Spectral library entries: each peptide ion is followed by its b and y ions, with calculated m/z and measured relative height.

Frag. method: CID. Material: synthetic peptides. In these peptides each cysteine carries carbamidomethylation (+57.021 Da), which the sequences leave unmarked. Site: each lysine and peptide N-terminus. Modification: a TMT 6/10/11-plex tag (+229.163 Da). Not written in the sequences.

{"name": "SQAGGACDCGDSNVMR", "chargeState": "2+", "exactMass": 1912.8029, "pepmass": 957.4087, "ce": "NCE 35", "mz_values": [1739.698,1608.658,1597.615,1509.590,1469.557,1398.520,1395.547,1341.498,1308.515,1284.477,1213.439,1193.488,1136.466,1053.409,976.436,938.382,861.409,778.351,721.330,701.378,630.341,607.223,606.303,573.319,519.271,516.298,445.261,405.228,317.202], "intensity_values": [70,50,30,40,110,170,20,80,810,40,100,30,60,70,840,910,130,60,20,150,130,180,1000,100,20,130,160,20,50], "annotation": ["b15","b14","y15","b13","y14","y13","b12","y12","b11","y11","y10","b10","b9","y9","b8","y8","b7","y7","y6","b6","b5","y10^2+","y5","b4","y4","b3","b2","y3","b1"]}

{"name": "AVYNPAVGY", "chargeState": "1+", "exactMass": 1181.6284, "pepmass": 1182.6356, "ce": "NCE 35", "mz_values": [1001.562,944.540,845.472,774.435,677.382,620.304,563.339,506.261,400.276], "intensity_values": [410,950,730,140,1000,10,270,40,140], "annotation": ["b8","b7","b6","b5","b4","y6","b3","y5","b2"]}

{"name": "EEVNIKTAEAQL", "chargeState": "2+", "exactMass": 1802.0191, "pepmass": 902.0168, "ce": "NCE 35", "mz_values": [1444.821,1315.778,1272.756,1216.710,1171.709,989.583,836.470,814.451,772.440,736.922,722.914,701.367,672.400,658.393,636.882,587.324,586.358,488.255,460.240,359.213], "intensity_values": [32,65,32,97,65,97,1000,161,807,903,129,97,194,65,129,65,194,161,32,65], "annotation": ["y11","y10","b7","y9","b6","y7","b11^2+","b5","b10^2+","b9^2+","y11^2+","b4","b8^2+","y10^2+","b7^2+","b3","b6^2+","b2","y4","b1"]}

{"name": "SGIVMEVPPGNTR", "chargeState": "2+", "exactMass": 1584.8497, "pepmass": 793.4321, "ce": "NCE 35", "mz_values": [1411.745,1269.662,1212.641,1099.556,1042.580,1000.488,945.528,869.448,846.459,740.405,717.417,641.337,606.824,586.376,550.282,544.284,487.308,447.231,374.224,317.202], "intensity_values": [45,136,45,386,45,364,909,227,932,591,250,1000,45,341,23,91,341,23,136,68], "annotation": ["b12","y12","y11","y10","b8","y9","b7","y8","b6","y7","b5","y6","y11^2+","b4","y10^2+","y5","b3","y4","b2","b1"]}

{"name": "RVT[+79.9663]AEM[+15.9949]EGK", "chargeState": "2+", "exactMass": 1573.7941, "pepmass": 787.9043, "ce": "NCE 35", "mz_values": [1199.533,1189.537,1142.511,1090.469,1013.469,909.455,866.433,838.418,737.391,709.375,666.354,600.270,595.272,571.759,562.340,545.738,507.238,485.340,455.231,433.720,433.297,419.713,386.271,376.276,369.199,355.191], "intensity_values": [60,50,230,140,60,1000,250,190,360,710,160,480,100,140,210,30,30,190,70,120,430,20,450,420,150,50], "annotation": ["b8","y8","b7","y7","b6","y6","b5","y5","b4","y4","b3","b8^2+","y8^2+","b7^2+","y3","y7^2+","b6^2+","b2","y6^2+","b5^2+","y2","y5^2+","b1","y1","b4^2+","y4^2+"]}